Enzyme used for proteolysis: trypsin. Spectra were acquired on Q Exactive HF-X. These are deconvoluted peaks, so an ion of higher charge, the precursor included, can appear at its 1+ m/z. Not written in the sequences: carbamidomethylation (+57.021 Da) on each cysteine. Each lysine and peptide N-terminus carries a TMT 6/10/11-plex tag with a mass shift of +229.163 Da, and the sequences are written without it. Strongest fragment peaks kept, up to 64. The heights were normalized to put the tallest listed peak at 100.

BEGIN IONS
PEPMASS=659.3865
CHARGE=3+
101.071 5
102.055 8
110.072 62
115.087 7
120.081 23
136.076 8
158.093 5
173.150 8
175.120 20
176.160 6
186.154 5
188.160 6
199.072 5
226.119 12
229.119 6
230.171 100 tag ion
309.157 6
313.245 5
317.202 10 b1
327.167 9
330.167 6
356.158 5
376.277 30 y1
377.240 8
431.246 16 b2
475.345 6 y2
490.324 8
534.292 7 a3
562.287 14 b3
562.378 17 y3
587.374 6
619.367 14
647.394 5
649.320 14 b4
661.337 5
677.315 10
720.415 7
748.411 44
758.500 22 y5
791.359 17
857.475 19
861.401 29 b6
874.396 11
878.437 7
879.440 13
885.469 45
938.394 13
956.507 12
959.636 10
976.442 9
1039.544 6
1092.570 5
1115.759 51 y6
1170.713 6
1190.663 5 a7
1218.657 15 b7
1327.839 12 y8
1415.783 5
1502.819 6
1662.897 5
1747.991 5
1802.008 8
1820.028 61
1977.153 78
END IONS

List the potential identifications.
SNMSPDKPVSVK [confident, 99%]

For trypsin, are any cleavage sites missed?
None.